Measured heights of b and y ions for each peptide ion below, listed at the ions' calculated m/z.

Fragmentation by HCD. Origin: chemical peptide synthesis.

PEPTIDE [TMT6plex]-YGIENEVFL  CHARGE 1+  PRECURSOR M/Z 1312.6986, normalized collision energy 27
279.170 (0.010) (y2)
393.234 (0.420) (b1)
450.255 (0.260) (b2)
563.339 (0.530) (b3)
692.382 (0.700) (b4)
806.425 (0.290) (b5)
935.467 (1.000) (b6)
1034.536 (0.950) (b7)
1181.604 (0.210) (b8)

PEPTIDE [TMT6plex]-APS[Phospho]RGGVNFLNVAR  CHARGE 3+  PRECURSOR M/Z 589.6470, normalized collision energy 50
175.119 (1.000) (y1)
246.156 (0.160) (y2)
301.207 (0.690) (b1)
345.224 (0.090) (y3)
398.260 (0.030) (b2)
459.267 (0.250) (y4)
572.352 (0.160) (y5)
601.841 (0.020) (y11++)
719.420 (0.110) (y6)
833.463 (0.130) (y7)
932.531 (0.020) (y8)
989.553 (0.030) (y9)
1046.574 (0.090) (y10)

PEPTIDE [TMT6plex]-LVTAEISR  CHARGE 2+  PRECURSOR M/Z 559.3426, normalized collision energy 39
175.119 (1.000) (y1)
262.151 (0.150) (y2)
343.254 (0.700) (b1)
375.235 (0.510) (y3)
442.323 (0.300) (b2)
504.278 (0.030) (y4)
543.370 (0.230) (b3)
575.315 (0.070) (y5)
614.407 (0.280) (b4)
676.362 (0.170) (y6)
743.450 (0.650) (b5)
775.431 (0.250) (y7)
856.534 (0.100) (b6)
943.566 (0.090) (b7)

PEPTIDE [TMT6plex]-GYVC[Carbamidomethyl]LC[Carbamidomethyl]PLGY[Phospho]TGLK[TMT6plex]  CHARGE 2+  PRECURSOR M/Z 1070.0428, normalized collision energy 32
287.192 (0.160) (b1)
376.276 (1.000) (y1)
450.255 (0.390) (b2)
489.360 (0.140) (y2)
546.381 (0.280) (y3)
549.323 (0.510) (b3)
579.312 (0.040) (y8++)
647.429 (0.260) (y4)
709.354 (0.380) (b4)
822.438 (0.480) (b5)
890.459 (0.110) (y5)
947.480 (0.330) (y6)
982.469 (0.770) (b6)
1157.617 (0.620) (y8)
1192.606 (0.180) (b8)
1249.627 (0.110) (b9)
1317.648 (0.230) (y9)
1430.732 (0.090) (y10)
1492.657 (0.060) (b10)
1590.762 (0.090) (y11)
1689.831 (0.070) (y12)

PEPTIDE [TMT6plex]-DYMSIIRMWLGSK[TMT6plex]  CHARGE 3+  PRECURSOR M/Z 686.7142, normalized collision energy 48
345.197 (0.926) (b1)
376.276 (0.667) (y1)
463.308 (0.629) (y2)
508.260 (0.556) (b2)
520.329 (0.568) (y3)
554.805 (0.049) (b7++)
633.413 (0.259) (y4)
639.301 (0.568) (b3)
726.333 (1.000) (b4)
819.493 (0.086) (y5)
839.417 (0.383) (b5)
950.533 (0.074) (y6)
952.501 (0.161) (b6)

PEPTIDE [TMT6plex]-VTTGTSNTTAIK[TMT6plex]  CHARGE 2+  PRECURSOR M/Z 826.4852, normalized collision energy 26
329.239 (0.570) (b1)
376.276 (1.000) (y1)
430.286 (0.230) (b2)
489.360 (0.190) (y2)
531.334 (0.190) (b3)
560.397 (0.160) (y3)
588.355 (0.090) (b4)
661.445 (0.140) (y4)
689.403 (0.140) (b5)
762.492 (0.080) (y5)
776.435 (0.090) (b6)
876.535 (0.090) (y6)
890.478 (0.100) (b7)
963.567 (0.160) (y7)
991.526 (0.070) (b8)
1064.615 (0.090) (y8)
1092.573 (0.090) (b9)
1121.636 (0.160) (y9)
1163.611 (0.180) (b10)
1222.684 (0.160) (y10)
1276.695 (0.340) (b11)
1323.732 (0.480) (y11)

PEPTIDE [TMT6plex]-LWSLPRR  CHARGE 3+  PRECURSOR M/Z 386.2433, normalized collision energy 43
175.119 (1.000) (y1)
214.640 (0.100) (y3++)
271.182 (0.080) (y4++)
314.698 (0.030) (y5++)
331.220 (0.010) (y2)
343.254 (0.700) (b1)
407.738 (0.090) (y6++)
428.273 (0.100) (y3)
529.334 (0.210) (b2)
541.357 (0.010) (y4)
616.366 (0.110) (b3)
628.389 (0.040) (y5)
814.468 (0.010) (y6)

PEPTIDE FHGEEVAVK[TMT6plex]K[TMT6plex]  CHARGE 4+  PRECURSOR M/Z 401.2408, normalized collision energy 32
285.135 (0.200) (b2)
300.624 (0.010) (b5++)
342.156 (0.050) (b3)
367.270 (0.520) (y2++)
376.276 (0.140) (y1)
416.805 (0.610) (y3++)
452.323 (1.000) (y4++)
471.199 (0.080) (b4)
501.857 (0.060) (y5++)
600.241 (0.260) (b5)
699.310 (0.100) (b6)
770.347 (0.050) (b7)

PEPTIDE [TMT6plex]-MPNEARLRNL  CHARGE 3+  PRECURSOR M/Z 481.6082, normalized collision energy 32
132.102 (0.041) (y1)
246.145 (0.020) (y2)
258.169 (0.041) (y4++)
361.211 (0.388) (b1)
371.738 (1.000) (y6++)
402.246 (0.061) (y3)
458.263 (0.020) (b2)
464.747 (0.082) (b6++)
515.330 (0.122) (y4)
521.289 (0.020) (b7++)
541.807 (0.184) (y9++)
572.306 (0.184) (b3)
599.340 (0.020) (b8++)
701.349 (0.367) (b4)

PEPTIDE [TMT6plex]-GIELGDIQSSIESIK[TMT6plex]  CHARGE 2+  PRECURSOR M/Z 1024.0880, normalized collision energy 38
287.192 (0.280) (b1)
376.276 (1.000) (y1)
400.276 (0.300) (b2)
489.360 (0.260) (y2)
529.318 (0.520) (b3)
576.392 (0.260) (y3)
642.402 (0.160) (b4)
699.424 (0.150) (b5)
705.434 (0.190) (y4)
814.451 (0.850) (b6)
927.535 (0.180) (b7)
992.583 (0.130) (y7)
1055.593 (0.090) (b8)
1142.625 (0.120) (b9)
1233.725 (0.140) (y9)

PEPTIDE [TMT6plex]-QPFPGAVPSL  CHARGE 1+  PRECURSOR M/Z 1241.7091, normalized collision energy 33
219.134 (0.010) (y2)
316.187 (0.240) (y3)
358.229 (1.000) (b1)
415.255 (0.040) (y4)
455.282 (0.150) (b2)
602.350 (0.720) (b3)
640.366 (0.230) (y7)
699.403 (0.020) (b4)
756.424 (0.170) (b5)
787.435 (0.020) (y8)
827.461 (0.890) (b6)
884.488 (0.100) (y9)
926.530 (0.710) (b7)
1110.615 (0.030) (b9)

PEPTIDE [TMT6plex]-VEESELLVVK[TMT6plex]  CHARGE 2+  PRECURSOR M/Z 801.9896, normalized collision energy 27
329.239 (0.470) (b1)
376.276 (1.000) (y1)
458.281 (0.330) (b2)
475.344 (0.720) (y2)
574.413 (0.460) (y3)
587.324 (0.350) (b3)
674.356 (0.120) (b4)
687.497 (0.280) (y4)
800.581 (0.280) (y5)
803.398 (0.360) (b5)
916.482 (0.360) (b6)
929.623 (0.100) (y6)
1016.655 (0.180) (y7)
1029.567 (0.370) (b7)
1128.635 (0.370) (b8)
1145.698 (0.150) (y8)
1227.703 (0.230) (b9)
1274.740 (0.220) (y9)

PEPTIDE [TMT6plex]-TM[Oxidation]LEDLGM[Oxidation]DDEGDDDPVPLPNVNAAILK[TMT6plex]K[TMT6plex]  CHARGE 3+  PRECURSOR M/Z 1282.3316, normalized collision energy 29
331.218 (0.020) (b1)
367.270 (0.020) (y2++)
376.276 (0.110) (y1)
423.812 (0.020) (y3++)
478.253 (0.020) (b2)
480.355 (0.020) (y4++)
515.873 (0.020) (y5++)
551.392 (0.030) (y6++)
591.337 (0.030) (b3)
608.413 (0.040) (y7++)
657.947 (0.030) (y8++)
720.380 (0.080) (b4)
733.534 (0.080) (y2)
763.495 (0.740) (y10++)
820.037 (0.020) (y11++)
835.407 (0.170) (b5)
846.618 (0.110) (y3)
868.564 (1.000) (y12++)
918.098 (0.010) (y13++)
948.491 (0.180) (b6)
959.702 (0.060) (y4)
966.624 (0.330) (y14++)
1005.512 (0.050) (b7)
1024.138 (0.090) (y15++)
1030.739 (0.090) (y5)
1081.651 (0.040) (y16++)
1101.776 (0.060) (y6)
1152.548 (0.060) (b8)
1167.675 (0.020) (y18++)
1215.819 (0.140) (y7)
1232.197 (0.030) (y19++)
1267.575 (0.060) (b9)
1289.710 (0.020) (y20++)
1314.887 (0.040) (y8)
1382.602 (0.060) (b10)
1428.930 (0.030) (y9)
1505.794 (0.010) (y24++)
1511.644 (0.040) (b11)
1525.983 (0.340) (y10)
1639.067 (0.020) (y11)
1683.693 (0.030) (b13)
1736.120 (0.200) (y12)
1798.720 (0.040) (b14)
1913.747 (0.080) (b15)